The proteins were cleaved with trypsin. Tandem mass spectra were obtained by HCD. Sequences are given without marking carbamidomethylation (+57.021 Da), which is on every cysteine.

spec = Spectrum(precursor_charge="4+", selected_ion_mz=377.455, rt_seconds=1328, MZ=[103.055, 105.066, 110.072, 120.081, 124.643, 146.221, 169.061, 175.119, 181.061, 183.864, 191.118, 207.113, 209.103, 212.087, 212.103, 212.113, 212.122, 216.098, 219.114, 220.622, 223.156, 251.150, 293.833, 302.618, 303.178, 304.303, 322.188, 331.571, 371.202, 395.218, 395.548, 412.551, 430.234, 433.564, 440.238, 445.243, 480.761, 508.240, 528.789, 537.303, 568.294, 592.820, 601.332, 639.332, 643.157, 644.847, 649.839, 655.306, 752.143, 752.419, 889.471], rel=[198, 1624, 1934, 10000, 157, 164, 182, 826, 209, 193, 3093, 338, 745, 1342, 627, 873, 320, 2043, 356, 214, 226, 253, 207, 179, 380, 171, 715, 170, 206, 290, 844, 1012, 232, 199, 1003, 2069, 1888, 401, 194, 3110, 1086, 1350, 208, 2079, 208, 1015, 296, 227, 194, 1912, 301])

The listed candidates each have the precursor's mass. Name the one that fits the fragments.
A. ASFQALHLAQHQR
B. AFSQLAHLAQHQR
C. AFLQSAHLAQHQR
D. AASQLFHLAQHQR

Pick B, AFSQLAHLAQHQR. Matched b and y ions per candidate: 11 for A, 15 for B, 13 for C and 9 for D.

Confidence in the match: firm, 99%
Fragment assignments: imm H at 110.072; imm F at 120.081; y1 at 175.119; a2 at 191.118; internal-AH at 209.103; internal-SQ at 216.098; b2 at 219.114; y3++ at 220.622; internal-HL-CO at 223.156; internal-HL at 251.150; y2 at 303.178; internal-LAH at 322.188; y11+++ at 430.234; y3 at 440.238; y7++ at 445.243; y8++ at 480.761; y9-NH3++ at 528.789; y9++ at 537.303; y4 at 568.294; y10-NH3++ at 592.820; y10++ at 601.332; y5 at 639.332; y11++ at 644.847; y6 at 752.419; y7 at 889.471